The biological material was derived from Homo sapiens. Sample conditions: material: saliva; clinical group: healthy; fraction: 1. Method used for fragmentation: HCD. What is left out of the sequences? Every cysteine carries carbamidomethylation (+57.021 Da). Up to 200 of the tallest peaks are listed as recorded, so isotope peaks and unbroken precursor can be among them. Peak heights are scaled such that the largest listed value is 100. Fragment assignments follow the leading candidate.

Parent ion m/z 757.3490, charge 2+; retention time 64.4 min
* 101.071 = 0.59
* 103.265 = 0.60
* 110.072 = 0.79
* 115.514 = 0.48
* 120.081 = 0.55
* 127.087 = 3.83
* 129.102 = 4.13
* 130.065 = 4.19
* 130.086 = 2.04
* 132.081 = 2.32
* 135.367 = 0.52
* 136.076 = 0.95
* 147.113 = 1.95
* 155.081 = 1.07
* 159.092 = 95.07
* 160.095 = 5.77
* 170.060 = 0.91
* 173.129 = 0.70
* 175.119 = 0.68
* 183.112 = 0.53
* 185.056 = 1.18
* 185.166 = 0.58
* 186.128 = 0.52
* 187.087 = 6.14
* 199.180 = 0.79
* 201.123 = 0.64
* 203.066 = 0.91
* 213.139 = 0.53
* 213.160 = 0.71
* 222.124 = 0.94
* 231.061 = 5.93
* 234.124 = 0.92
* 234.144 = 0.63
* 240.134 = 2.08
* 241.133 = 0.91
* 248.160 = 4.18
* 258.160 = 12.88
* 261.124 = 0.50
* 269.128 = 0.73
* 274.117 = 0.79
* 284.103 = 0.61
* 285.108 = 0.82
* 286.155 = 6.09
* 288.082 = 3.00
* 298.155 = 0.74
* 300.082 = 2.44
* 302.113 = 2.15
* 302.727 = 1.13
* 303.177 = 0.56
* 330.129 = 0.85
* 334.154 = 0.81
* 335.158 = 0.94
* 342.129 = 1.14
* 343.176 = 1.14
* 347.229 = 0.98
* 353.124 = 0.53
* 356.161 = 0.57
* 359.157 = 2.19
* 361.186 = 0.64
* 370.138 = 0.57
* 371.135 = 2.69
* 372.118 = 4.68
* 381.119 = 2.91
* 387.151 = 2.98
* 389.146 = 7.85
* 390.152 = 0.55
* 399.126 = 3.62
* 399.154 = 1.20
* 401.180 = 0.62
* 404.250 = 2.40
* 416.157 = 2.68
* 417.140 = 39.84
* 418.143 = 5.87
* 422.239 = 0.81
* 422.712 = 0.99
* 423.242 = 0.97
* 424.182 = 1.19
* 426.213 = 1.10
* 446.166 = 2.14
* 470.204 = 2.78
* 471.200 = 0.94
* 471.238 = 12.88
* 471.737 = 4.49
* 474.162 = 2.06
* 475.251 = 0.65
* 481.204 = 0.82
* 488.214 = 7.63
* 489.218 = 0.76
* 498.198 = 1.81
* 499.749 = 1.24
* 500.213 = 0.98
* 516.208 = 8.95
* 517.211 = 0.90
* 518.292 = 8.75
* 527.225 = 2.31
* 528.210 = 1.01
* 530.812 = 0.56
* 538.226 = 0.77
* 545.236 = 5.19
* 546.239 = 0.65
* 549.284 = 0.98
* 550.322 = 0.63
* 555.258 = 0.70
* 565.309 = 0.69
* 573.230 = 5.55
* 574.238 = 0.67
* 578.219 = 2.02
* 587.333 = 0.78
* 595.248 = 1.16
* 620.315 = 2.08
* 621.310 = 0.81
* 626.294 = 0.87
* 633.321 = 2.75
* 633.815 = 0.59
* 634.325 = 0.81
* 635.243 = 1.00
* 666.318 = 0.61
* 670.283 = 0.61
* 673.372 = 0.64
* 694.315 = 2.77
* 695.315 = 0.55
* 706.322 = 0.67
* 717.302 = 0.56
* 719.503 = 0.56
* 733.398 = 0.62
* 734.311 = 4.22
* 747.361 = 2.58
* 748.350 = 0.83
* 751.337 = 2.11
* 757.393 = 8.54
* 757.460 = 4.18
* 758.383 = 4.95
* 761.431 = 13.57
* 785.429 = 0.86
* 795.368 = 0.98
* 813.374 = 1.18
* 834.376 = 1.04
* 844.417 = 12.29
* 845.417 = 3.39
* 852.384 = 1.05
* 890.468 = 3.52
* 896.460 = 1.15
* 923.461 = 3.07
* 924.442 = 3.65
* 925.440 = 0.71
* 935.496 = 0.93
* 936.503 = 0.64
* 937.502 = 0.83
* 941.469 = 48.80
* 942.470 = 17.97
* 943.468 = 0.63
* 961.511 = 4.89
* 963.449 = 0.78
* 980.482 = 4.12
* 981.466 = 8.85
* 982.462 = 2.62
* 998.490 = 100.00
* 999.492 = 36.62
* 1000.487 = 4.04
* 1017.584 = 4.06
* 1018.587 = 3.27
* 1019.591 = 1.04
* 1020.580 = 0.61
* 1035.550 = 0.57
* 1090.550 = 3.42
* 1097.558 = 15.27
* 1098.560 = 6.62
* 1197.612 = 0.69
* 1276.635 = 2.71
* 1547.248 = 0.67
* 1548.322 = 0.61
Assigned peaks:
127.087 → internal-GP-CO
129.102 → y1-H2O
130.086 → y1-NH3
147.113 → y1
155.081 → internal-GP
159.092 → Imm-W
160.095 → Imm-W iso1
173.129 → internal-VT-CO
183.112 → internal-VT-H2O
201.123 → internal-VT
203.066 → a2
231.061 → b2
248.160 → y2
258.160 → internal-WV-CO
274.117 → internal-DW-CO
286.155 → internal-WV
302.113 → internal-DW
343.176 → internal-WVG
347.229 → y3
389.146 → a3
390.152 → a3 iso1
399.126 → b3-H2O
401.180 → internal-DWV
404.250 → y4
417.140 → b3
418.143 → b3 iso1
422.712 → y8^2
424.182 → internal-PPND
471.238 → y9^2
471.737 → y9^2 iso1
488.214 → a4
489.218 → a4 iso1
498.198 → b4-H2O
499.749 → y10^2
516.208 → b4
517.211 → b4 iso1
518.292 → y5
538.226 → internal-PPNDN
545.236 → a5
546.239 → a5 iso1
549.284 → y11^2
573.230 → b5
574.238 → b5 iso1
595.248 → internal-PPNDNG
633.321 → y6
634.325 → y6 iso1
670.283 → b6
747.361 → y7
748.350 → precursor-H2O^2
844.417 → y8
845.417 → y8 iso1
923.461 → y9-H2O
924.442 → y9-NH3
925.440 → y9-NH3 iso1
941.469 → y9
942.470 → y9 iso1
943.468 → y9 iso2
980.482 → y10-H2O
981.466 → y10-NH3
982.462 → y10-NH3 iso1
998.490 → y10
999.492 → y10 iso1
1000.487 → y10 iso2
1097.558 → y11
1098.560 → y11 iso1
Candidate sequences: {"N[Deamidated]DWVGPPNDNGVTK": "99%"}
Modified residues: deamidation on N1
Calculated mass: 1512.6845 Da
Backbone bonds with an ion: 12 of 13
Observed mass: 1512.683 Da
Order taken from the database: N1-D2